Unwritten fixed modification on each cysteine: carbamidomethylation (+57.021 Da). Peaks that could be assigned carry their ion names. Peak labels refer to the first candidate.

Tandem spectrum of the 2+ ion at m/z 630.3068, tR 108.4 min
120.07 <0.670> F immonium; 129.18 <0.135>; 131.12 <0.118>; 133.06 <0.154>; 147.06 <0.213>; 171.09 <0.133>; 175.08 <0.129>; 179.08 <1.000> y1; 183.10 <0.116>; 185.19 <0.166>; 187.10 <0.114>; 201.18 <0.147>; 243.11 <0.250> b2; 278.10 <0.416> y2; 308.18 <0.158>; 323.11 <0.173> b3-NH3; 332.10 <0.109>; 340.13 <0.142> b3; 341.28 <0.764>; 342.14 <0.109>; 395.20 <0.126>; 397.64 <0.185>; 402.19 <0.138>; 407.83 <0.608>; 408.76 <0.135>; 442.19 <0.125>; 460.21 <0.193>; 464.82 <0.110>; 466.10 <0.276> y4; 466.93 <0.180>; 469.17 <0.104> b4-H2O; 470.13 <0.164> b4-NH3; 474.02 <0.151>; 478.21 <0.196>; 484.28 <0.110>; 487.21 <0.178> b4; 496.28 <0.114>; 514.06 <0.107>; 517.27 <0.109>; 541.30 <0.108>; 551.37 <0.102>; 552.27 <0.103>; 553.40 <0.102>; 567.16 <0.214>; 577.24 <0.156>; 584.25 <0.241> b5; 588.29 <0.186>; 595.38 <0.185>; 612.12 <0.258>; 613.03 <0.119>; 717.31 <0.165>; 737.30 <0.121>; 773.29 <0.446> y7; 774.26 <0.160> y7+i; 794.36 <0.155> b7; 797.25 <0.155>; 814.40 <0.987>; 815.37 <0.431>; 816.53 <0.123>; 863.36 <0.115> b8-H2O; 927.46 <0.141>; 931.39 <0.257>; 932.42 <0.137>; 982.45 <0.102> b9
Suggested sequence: QNPFPPLSTVC
Est. probability: 99%
Mods: only the fixed ones
Formula: C56H86N14O17S
Theoretical neutral mass: 1258.6016 Da
Precursor mass error: -2.0 ppm
Cleavages seen: 7 of 10
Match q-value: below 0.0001
Organism: Mus musculus
Precursor neutral mass: 1258.599 Da
Residues whose order the peaks leave open: Q1-N2, P6-L7, S8-T9

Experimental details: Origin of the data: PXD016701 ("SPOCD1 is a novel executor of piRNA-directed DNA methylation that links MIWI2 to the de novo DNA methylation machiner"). Source organism: Mus musculus. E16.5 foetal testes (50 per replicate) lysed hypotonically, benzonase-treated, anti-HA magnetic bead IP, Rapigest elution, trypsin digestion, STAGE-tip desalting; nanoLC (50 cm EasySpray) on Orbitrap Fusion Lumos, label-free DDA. Recorded for this sample: material: foetal testis; time: embryonic day 16.5; genotype: Spocd1 HA-tagged (Spocd1HA/+); treatment: benzonase; extract: anti-HA immunoprecipitation. The peptides result from digestion with trypsin. Recorded with HCD fragmentation (instrument: Orbitrap Fusion Lumos). Fragment tolerance: 0.5 m/z.